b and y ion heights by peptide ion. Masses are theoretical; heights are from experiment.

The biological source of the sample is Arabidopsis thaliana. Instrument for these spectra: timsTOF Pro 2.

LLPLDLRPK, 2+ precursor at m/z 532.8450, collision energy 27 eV
513.351 94.6 y4+
628.378 100.0 y5+
741.462 12.0 y6+
838.515 75.0 y7+
951.599 48.9 y8+

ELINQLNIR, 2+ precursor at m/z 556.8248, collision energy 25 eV
243.134 50.3 b2+
288.203 63.3 y2+
402.246 55.6 y3+
515.330 55.6 y4+
643.389 46.8 y5+
757.432 100.0 y6+
870.516 40.2 y7+

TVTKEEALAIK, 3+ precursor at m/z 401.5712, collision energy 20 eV
451.271 62.7 y8++
501.795 100.0 y9++
515.355 55.1 y5+
644.398 69.5 y6+
759.388 17.8 b7+
773.440 28.8 y7+
872.472 69.5 b8+